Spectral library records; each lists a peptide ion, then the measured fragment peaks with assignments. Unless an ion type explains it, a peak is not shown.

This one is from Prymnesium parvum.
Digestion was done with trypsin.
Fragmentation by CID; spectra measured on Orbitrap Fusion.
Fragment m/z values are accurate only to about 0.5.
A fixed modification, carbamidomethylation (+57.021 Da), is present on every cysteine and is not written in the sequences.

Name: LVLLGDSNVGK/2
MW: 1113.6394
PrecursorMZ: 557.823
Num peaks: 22
185.2 174 a2+
204.1 55 y2+
213.1 330 b2+
303.2 24 y3+
326.3 379 b3+
411.3 170 a4+
417.3 17 y4+
439.3 370 b4+
440.1 14 b4+ iso1
451.7 300 y9++
496.3 106 b5+
501.2 34 y10++
504.4 47 y5+
548.9 127 p-H2O++
611.3 27 b6+
619.3 138 y6+
676.4 999 y7+
789.5 440 y8+
902.5 848 y9+
903.4 22 y9+ iso1
911.6 72 b9+
968.6 20 b10+
Est. probability: 0.99

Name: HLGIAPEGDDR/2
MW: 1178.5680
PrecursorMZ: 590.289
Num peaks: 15
175.1 108 y1+
223.2 239 a2+
251.2 999 b2+
290.2 573 y2+
308.1 140 b3+
405.3 53 y3+
421.2 349 b4+
462.2 101 y4+
492.3 401 b5+
581.7 565 p-H2O++
582.3 791 p-NH3++
688.3 259 y6+
759.4 208 y7+
890.4 128 b9+
929.5 632 y9+
Est. probability: 0.99

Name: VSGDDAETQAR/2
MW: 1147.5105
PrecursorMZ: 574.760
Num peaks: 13
175.1 275 y1+
244.2 110 b3+
341.0 92 b4-H2O+
359.1 403 b4+
374.2 145 y3+
446.2 135 a5+
474.2 128 b5+
475.2 222 y4+
525.3 91 y10++
565.6 999 p-H2O++
604.4 201 y5+
675.3 161 y6+
790.4 193 y7+
Est. probability: 0.99